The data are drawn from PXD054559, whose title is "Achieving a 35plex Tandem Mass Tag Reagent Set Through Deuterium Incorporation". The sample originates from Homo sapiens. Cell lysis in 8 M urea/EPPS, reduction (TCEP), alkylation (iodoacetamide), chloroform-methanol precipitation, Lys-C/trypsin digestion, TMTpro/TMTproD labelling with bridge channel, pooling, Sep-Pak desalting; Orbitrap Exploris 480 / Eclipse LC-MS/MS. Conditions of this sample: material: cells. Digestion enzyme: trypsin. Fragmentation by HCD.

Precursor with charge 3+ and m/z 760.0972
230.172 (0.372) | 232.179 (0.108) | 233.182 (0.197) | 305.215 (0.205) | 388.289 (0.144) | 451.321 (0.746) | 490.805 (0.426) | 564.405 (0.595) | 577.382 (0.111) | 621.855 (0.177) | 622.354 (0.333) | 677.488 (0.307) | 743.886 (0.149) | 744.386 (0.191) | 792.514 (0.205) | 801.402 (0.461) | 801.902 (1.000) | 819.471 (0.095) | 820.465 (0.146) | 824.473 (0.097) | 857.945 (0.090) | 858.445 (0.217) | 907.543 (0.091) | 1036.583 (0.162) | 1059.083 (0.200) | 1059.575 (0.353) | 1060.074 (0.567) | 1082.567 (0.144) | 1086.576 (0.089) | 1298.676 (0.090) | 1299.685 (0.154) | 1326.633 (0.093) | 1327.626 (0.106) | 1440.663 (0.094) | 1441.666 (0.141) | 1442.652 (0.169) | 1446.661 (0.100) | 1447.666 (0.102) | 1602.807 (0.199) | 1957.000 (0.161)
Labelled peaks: y1 (451.321), y2 (564.405), b8++ (801.402), b3++ (490.805), y3 (677.488), y4 (792.514), cleaved tag (305.215), b7++ iso1 (744.386), b5++ (621.855), y6 (1036.583), b7++ (743.886), y5 (907.543), y8 (1298.676), b9++ (857.945)
Leading candidate: [TMTpro]-K[TMTpro]QDFDEDDILK[TMTpro] - high
Modified residues: a TMTpro tag on the N-terminus, a TMTpro tag on K1 and a TMTpro tag on K11; Monoisotopic mass: 2277.2674 Da; Precursor error: +1.0 ppm; Share of listed intensity explained: 41%; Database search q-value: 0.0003; Protein: Eukaryotic translation initiation factor 5B (EIF5B, O60841); Protein positions: 50-60; Taxon: Homo sapiens; Neutral mass: 2277.270 Da; Order not shown by the fragments: K1-D3, F4-D5